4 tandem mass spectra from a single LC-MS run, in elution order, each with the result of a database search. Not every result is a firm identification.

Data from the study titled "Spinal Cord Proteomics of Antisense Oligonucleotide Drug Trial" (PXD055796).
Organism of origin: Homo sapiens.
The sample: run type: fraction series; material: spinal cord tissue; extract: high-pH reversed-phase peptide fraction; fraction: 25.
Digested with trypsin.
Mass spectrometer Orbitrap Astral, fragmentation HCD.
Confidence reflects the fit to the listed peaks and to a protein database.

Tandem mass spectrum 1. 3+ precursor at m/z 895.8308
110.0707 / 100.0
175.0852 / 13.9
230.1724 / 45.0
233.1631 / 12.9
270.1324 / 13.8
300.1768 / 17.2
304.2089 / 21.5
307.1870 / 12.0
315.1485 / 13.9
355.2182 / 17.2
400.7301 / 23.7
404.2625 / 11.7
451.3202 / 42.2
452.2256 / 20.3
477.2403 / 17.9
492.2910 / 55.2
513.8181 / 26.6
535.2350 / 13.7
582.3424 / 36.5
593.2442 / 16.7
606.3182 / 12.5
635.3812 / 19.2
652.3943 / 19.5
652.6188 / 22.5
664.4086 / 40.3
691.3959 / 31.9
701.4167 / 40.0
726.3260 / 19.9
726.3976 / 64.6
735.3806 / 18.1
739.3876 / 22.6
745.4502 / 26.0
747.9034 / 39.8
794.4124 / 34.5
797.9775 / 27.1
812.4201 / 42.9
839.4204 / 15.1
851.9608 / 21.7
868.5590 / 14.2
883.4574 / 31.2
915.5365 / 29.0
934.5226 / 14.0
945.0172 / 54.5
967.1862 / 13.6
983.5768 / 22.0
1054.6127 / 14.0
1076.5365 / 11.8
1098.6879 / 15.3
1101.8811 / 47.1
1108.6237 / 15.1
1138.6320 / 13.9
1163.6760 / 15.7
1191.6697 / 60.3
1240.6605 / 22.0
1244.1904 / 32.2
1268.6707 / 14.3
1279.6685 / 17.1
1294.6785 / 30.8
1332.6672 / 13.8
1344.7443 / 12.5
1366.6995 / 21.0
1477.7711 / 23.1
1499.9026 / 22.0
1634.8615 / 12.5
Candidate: (+304.21)-K(+304.21)MDAHPPRLFAC(+57.02)SNK(+304.21) isolated at M+1
Chance of being right: 80%
Runners-up: (+304.21)-K(+304.21)MDAHPPRLFAC(+57.02)SN(+0.98)K(+304.21) 10%
A deamidated peptide is hard to tell from a heavier isotope of the unmodified one.
Ion assignments, assuming the first: {"H immonium": 110.0707, "y1": 451.3202, "b3++": 492.2910, "y13+++": 606.3182, "y3": 652.3943, "y4-H2O": 794.4124, "y4": 812.4201, "b2": 868.5590, "y5": 883.4574, "b3": 983.5768, "b4": 1054.6127, "a5": 1163.6760, "b5": 1191.6697}

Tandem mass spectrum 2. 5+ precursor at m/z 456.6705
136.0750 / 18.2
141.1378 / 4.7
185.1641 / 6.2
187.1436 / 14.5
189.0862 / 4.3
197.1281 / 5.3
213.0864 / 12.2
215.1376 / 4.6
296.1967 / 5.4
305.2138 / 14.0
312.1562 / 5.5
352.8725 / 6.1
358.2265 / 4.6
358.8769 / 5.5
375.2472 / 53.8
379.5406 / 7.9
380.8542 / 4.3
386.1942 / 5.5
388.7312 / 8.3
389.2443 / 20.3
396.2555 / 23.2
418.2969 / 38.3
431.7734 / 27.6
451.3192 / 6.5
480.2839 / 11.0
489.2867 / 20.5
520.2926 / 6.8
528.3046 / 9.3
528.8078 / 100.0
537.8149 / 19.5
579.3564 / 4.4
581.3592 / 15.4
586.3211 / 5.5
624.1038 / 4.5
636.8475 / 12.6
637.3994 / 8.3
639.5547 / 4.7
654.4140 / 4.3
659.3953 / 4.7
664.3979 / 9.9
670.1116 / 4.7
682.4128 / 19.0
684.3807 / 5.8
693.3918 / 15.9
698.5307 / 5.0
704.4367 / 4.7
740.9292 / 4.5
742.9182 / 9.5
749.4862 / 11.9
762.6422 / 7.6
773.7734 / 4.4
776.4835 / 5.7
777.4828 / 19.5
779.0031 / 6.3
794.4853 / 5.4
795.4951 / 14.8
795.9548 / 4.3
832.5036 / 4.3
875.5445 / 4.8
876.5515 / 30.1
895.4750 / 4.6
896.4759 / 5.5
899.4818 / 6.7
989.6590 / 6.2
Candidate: no confident match

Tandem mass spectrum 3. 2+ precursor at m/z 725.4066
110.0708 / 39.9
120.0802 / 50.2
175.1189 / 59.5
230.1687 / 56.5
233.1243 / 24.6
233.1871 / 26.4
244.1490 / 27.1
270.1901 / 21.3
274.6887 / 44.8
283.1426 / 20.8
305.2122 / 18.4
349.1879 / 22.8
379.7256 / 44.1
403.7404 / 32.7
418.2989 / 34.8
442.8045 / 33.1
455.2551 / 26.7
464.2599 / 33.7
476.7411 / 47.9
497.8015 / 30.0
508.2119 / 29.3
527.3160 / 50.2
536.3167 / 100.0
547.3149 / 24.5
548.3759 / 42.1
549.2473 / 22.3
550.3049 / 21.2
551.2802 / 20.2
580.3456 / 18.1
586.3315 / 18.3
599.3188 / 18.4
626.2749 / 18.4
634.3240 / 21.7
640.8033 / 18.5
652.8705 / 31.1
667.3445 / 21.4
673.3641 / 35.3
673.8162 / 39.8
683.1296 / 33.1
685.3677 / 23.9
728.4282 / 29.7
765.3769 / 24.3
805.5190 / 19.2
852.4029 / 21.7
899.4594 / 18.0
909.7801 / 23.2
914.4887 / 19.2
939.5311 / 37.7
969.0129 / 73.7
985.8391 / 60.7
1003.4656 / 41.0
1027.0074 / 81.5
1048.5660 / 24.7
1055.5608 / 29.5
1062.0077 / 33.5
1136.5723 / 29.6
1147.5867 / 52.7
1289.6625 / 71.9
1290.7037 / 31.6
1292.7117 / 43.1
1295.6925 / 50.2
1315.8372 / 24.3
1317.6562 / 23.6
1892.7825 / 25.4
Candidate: (+304.21)-LYFADTFLR
Chance of being right: 50%
Ion assignments: {"F immonium": 120.0802, "y1": 175.1189, "y2-H2O": 270.1901, "whole tag": 305.2122, "b1": 418.2989, "y4": 536.3167, "y5-NH3": 634.3240, "b3": 728.4282, "b5": 914.4887}

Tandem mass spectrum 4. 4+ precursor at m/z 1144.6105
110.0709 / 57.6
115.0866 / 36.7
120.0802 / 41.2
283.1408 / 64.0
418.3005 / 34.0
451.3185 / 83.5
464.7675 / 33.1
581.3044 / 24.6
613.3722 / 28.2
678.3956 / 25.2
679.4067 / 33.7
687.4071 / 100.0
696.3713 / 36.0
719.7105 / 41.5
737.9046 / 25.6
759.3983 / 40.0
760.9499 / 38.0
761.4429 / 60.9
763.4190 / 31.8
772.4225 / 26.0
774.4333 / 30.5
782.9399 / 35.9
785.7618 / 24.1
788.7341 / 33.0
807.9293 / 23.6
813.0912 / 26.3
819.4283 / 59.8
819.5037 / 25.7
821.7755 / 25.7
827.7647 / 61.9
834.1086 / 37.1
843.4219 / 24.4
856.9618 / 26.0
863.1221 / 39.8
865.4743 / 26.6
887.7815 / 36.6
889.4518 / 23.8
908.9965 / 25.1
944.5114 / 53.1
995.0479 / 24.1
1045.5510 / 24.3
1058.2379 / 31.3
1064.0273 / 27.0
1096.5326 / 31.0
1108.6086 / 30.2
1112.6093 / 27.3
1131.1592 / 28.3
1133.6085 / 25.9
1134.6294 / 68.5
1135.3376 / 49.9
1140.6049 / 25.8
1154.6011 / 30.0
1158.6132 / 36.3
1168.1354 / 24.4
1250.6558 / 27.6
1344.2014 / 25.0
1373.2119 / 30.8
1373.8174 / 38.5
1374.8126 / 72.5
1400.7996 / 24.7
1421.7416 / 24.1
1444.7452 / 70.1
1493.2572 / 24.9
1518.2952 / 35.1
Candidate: (+304.21)-LTTPTYGDLNHLVSATMSGVTTC(+57.02)LRFP(+15.99)GQLNADLRK(+304.21) isolated at M+3
Chance of being right: 35%
Runners-up: (+304.21)-LTTPTYGDLNHLVSATM(+15.99)SGVTTC(+57.02)LRFPGQLNADLRK(+304.21) isolated at M+3 20%
Localization is not certain.
Ion assignments, assuming the first: {"H immonium": 110.0709, "F immonium": 120.0802, "b1": 418.3005, "y1": 451.3185, "b11++": 759.3983, "b13-NH3++": 856.9618, "b13++": 865.4743, "b14++": 908.9965, "b15++": 944.5114, "b16++": 995.0479, "y28+++": 1140.6049}